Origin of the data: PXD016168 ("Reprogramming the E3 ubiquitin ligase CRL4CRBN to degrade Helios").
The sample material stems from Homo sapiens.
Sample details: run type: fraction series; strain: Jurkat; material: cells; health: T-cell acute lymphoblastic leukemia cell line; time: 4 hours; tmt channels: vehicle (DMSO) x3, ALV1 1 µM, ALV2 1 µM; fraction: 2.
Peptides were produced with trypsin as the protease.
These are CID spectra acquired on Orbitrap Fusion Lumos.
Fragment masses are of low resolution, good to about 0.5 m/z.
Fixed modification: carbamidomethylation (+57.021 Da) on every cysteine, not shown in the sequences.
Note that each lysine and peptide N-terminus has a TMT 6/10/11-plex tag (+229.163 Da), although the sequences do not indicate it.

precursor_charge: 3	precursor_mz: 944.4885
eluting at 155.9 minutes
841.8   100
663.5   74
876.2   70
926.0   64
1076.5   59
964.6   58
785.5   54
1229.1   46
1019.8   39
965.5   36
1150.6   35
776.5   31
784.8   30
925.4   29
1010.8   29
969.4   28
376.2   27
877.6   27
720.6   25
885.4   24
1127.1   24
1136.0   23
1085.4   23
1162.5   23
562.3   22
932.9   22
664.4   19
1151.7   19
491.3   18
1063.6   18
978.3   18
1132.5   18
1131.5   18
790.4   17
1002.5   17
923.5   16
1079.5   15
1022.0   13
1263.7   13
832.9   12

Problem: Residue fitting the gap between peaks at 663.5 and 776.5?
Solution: The gap comes to 113.0. The residue that fits is leucine or isoleucine (L/I), residue mass 113.1.

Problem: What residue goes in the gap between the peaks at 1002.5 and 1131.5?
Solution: For a gap of 129.0, the match is glutamate (E), with residue mass 129.0.

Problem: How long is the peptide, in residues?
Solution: It contains 22 residues.

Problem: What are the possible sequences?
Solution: GSWDDLVEGHNELSVSTLTADK, 0.99

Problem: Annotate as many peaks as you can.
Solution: 376.2 y1, 491.3 y2, 562.3 y3, 663.5 y4, 664.4 y4 13C, 720.6 b11^2, 776.5 y5, 784.8 b12^2, 790.4 b5, 841.8 b13^2, 877.6 y6, 925.4 b15-H2O^2, 964.6 y7, 965.5 y7 13C, 978.3 b16^2, 1002.5 b7, 1022.0 y17^2, 1063.6 y8, 1076.5 b18-H2O^2 or b18-NH3^2, 1079.5 y18^2, 1085.4 b18^2, 1131.5 b8, 1136.0 b19^2, 1150.6 y9, 1151.7 y9 13C, 1229.1 b21^2, 1263.7 y10

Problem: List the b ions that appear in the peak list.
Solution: b5, b7, b8, b11, b12, b13, b16, b18, b19 and b21.

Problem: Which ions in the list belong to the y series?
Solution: y1, y2, y3, y4, y5, y6, y7, y8, y9, y10, y17 and y18.

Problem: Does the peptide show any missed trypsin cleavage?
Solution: Zero missed sites.

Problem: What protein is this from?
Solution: Activating signal cointegrator 1 complex subunit 3 (ASCC3, Q8N3C0), residues 2044 to 2065.